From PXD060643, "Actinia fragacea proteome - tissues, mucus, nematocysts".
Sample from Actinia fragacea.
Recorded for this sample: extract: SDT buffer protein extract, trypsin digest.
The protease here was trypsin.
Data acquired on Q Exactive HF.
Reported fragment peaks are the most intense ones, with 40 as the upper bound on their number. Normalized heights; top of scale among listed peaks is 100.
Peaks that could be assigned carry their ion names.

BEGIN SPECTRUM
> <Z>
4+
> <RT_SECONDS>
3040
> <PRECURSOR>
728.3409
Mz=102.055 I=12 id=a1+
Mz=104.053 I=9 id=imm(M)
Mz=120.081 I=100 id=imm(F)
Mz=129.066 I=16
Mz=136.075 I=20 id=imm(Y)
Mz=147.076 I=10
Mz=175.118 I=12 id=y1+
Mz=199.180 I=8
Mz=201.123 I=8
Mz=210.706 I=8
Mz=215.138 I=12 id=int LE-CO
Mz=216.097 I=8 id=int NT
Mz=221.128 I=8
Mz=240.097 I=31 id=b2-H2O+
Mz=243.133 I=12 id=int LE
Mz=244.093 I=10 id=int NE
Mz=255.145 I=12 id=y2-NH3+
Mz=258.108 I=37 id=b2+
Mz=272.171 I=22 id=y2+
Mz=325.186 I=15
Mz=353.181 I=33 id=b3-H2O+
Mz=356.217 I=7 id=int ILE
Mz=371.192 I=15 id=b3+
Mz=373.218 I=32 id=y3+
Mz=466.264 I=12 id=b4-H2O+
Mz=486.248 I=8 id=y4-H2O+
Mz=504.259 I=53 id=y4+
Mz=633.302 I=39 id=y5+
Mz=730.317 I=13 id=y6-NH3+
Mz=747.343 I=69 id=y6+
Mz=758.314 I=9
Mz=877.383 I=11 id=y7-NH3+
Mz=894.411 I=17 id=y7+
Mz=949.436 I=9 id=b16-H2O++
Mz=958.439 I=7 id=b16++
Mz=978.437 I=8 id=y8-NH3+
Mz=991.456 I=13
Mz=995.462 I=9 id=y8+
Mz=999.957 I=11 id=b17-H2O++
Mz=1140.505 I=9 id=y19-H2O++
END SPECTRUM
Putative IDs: {"EQILEYGTTHHIYNTDTFNEMTPR": "90%"}
Modified residues: none; Formula: C127H188N34O43S; Share of listed intensity explained: 87%; Neutral mass: 2909.334 Da; Order not shown by the fragments: E1-Q2, L4-D16